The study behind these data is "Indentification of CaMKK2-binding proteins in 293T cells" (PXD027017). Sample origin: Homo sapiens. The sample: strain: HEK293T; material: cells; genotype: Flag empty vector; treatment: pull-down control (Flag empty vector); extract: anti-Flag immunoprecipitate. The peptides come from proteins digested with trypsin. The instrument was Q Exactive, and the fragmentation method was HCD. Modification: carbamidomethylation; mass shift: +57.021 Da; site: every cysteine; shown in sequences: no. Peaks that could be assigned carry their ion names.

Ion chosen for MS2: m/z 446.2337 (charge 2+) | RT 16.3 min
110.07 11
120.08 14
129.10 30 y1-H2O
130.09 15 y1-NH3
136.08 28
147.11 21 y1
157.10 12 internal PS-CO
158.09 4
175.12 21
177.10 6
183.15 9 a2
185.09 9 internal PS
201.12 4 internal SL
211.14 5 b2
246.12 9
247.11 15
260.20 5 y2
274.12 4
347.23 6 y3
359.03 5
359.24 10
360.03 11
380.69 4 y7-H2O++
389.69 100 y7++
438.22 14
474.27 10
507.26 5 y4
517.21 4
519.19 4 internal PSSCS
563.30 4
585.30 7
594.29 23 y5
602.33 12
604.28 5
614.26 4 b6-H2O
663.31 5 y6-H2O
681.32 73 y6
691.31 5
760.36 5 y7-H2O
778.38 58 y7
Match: IPSSCSLK
P(correct): 99%
Chemical formula: C37H66N10O13S | Calculated monoisotopic mass: 890.4532 Da | Mass error: -0.3 ppm | Intensity explained: 67% | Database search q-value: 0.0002 | Species: Homo sapiens